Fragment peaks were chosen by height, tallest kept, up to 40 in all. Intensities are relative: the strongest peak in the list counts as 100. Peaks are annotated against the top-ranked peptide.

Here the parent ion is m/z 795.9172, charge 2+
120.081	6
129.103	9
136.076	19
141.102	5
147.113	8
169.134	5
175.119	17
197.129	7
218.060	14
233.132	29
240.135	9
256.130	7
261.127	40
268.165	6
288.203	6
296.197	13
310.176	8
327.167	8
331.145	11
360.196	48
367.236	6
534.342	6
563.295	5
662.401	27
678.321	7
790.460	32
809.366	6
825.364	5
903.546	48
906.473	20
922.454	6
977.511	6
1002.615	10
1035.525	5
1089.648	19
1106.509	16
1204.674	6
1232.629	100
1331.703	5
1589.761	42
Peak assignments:
m/z 175.119: y1+
m/z 288.203: y2+
m/z 534.342: y4+
m/z 662.401: y6+
m/z 790.460: y7+
m/z 903.546: y8+
m/z 1002.615: y9+
m/z 1089.648: y10+
m/z 1204.674: y11+
m/z 120.081: F immonium
Candidates, best first:
1. GTNNDSVIQGAFVIR, probability 0.99
Formula: C68H111N21O23
Calculated mass: 1589.8162 Da
Mass error: +2.3 ppm
Matched intensity: 27%
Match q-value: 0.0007
From protein: Uncharacterized protein (SMACR_02671, A0A8S9A356)
Position in protein: 330-344
Observed mass: 1589.820 Da
Stretches of unproven order: G1-N4, G10-A11, F12-V13

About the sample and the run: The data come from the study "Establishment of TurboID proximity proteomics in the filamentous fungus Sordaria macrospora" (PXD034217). organism=Sordaria macrospora. The sample: material: mycelium; medium: Sordaria Westergaard's medium with 50 nM biotin and 40 mg/L arginine; time: 4 days growth; treatment: biotin boost 10 µM, 30 min; extract: biotin affinity purification (Strep-Tactin). Digested with trypsin. Source instrument: Q Exactive HF. Fragment m/z values are singly charged equivalents where a charge could be assigned, and as recorded otherwise.